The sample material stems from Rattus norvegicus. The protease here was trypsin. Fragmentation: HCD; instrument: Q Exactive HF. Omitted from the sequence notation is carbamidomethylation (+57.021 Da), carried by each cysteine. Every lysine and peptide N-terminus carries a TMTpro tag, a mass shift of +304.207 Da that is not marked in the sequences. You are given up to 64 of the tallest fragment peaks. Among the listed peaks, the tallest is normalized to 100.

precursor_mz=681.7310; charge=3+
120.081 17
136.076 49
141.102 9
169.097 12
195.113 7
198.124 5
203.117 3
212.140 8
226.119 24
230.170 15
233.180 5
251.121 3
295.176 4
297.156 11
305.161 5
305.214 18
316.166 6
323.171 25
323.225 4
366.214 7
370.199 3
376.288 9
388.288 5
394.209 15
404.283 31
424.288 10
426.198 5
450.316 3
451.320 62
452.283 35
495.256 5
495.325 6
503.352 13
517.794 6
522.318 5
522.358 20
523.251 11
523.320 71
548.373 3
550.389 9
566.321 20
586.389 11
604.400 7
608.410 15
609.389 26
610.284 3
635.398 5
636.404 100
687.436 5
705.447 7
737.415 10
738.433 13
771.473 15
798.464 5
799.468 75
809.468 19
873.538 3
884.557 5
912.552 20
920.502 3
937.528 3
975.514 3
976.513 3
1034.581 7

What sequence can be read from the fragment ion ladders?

For the precursor at m/z 681.7310 in charge state 3+, the neutral mass is 2042.171 Da.

y ions, from the C-terminus, starting at water plus a proton (19.018):
y1 451.320: +432.302 = K(+304.21)
y2 522.358: +71.038 = A
y3 609.389: +87.031 = S
y4 738.433: +129.044 = E
y5 809.468: +71.035 = A
y6 937.528: +128.060 = Q
y7 1034.581: +97.053 = P
From the final y ion to the whole peptide (MH+): 1008.60 = a gap, left open

Take a proton (1.007) as the start and read the b series from the N-terminus:
b1 452.283: +451.276 = F with the terminal +304.21
b2 523.320: +71.037 = A
b3 636.404: +113.084 = L/I
b4 799.468: +163.064 = Y
b5 912.552: +113.084 = L/I

Across the two ladders, b 912.552 to the complement of y 1034.581: 97.05 = P

The sequence assigned to this spectrum is FAIYLPPQAESAK, and its computed mass is 2042.170 Da. Note that the steps do not separate L from I.

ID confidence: very strong
Peak labels:
* 451.320 = y1
* 522.358 = y2
* 609.389 = y3
* 738.433 = y4
* 809.468 = y5
* 937.528 = y6
* 1034.581 = y7
* 517.794 = y7^2
* 566.321 = y8^2
* 452.283 = b1
* 523.320 = b2
* 636.404 = b3
* 799.468 = b4
* 912.552 = b5
* 920.502 = y6-NH3
* 424.288 = a1
* 495.325 = a2
* 608.410 = a3
* 771.473 = a4
* 884.557 = a5
* 195.113 = int PP
* 198.124 = int PQ-CO
* 226.119 = int PQ
* 297.156 = int PQA
* 323.171 = int PPQ
* 394.209 = int PPQA
* 426.198 = int PQAE
* 523.251 = int PPQAE
* 610.284 = int PPQAES
* 120.081 = immonium F
* 136.076 = immonium Y
* 305.214 = intact tag